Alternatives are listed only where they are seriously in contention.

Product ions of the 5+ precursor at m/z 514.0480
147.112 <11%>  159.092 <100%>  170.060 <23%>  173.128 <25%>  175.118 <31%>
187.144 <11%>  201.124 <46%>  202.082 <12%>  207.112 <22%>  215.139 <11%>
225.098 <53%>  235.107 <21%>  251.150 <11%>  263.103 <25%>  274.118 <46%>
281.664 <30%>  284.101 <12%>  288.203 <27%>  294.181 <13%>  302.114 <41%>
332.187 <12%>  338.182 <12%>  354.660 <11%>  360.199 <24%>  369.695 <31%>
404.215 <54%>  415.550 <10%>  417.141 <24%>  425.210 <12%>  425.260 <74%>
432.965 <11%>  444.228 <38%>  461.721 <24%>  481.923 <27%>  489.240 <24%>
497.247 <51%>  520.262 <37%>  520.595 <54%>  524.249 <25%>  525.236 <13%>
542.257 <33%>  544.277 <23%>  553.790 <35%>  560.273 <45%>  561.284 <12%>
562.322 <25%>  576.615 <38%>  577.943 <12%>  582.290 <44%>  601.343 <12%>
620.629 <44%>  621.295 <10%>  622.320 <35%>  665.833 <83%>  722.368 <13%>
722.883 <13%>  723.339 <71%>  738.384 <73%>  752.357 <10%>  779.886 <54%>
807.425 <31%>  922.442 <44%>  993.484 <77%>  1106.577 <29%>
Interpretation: LTNSGSFDWDISHLADGSTHHLR, 99%
Calculated mass: 2565.1997 Da
Intensity explained: 75%
Bond coverage: 17 of 22
Fragment matches: imm(W) (159.092), int IS-CO (173.128), y1 (175.118), a2 (187.144), int IS (201.124), int NS (202.082), int SF-CO (207.112), b2 (215.139), int SH (225.098), int SF (235.107), int HL (251.150), int FD (263.103), int DW-CO (274.118), y4^2 (281.664), y2 (288.203), int DW (302.114), y5^2 (332.187), int ISH (338.182), y7^2 (404.215), int DWD (417.141), y3 (425.260), y12^3 (444.228), y8^2 (461.721), y13^3 (481.923), y9^2 (497.247), y14^3 (520.262), y14^3 M+1 (520.595), b6-H2O (542.257), y10^2 (553.790), b6 (560.273), y4 (562.322), y15^3 (582.290), y16^3 (620.629), y11^2 (622.320), y12^2 (665.833), y13^2 (722.368), y14^2 (779.886), y7 (807.425), y8 (922.442), y9 (993.484), y10 (1106.577)

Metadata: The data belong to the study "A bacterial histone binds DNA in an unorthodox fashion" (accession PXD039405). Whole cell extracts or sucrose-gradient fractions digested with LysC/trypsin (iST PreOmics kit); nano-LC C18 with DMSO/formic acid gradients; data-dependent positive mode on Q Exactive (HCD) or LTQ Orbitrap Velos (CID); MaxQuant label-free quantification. Sample conditions: organism: Bdellovibrio bacteriovorus; material: cells; extract: whole cell extract; method: Q Exactive, HCD, 120 min gradient. The peptides result from digestion with trypsin. Peptide fragmentation: HCD.